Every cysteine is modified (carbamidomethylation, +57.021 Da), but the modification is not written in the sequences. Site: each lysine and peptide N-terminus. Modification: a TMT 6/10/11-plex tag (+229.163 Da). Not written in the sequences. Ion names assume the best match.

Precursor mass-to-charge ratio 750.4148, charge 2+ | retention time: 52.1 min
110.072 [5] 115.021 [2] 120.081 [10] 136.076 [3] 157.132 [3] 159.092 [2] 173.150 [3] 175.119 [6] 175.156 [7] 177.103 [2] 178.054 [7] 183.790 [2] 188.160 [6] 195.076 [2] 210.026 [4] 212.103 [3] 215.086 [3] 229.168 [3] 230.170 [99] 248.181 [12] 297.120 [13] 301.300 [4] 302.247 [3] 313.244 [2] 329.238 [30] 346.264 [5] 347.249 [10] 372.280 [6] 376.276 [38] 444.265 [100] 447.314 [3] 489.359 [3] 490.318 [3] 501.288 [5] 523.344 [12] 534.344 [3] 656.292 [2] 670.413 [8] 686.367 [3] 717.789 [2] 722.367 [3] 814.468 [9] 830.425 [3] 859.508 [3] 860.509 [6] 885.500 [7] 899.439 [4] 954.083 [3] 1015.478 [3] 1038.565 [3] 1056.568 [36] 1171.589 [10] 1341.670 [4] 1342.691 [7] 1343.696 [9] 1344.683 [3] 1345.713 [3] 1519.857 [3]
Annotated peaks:
y1: 376.276
y2: 523.344
y3: 670.413
y5: 814.468
y6: 885.500
y8: 1056.568
y9: 1171.589
b1: 329.238
b2: 444.265
b3: 501.288
b5: 686.367
b7: 830.425
y8-H2O: 1038.565
immonium F: 120.081
whole tag: 230.170
Best match: VN[Deamidated]GNAGSFFK
Reliability: very strong, 99%
Chemical formula: C63[13C]8H108N14[15N]2O19
Calculated monoisotopic mass: 1498.8186 Da
Precursor error: -2.3 ppm
Explained intensity: 66%
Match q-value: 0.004
Observed mass: 1498.815 Da
Order taken from the database: G6-S7

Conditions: The protease used was trypsin.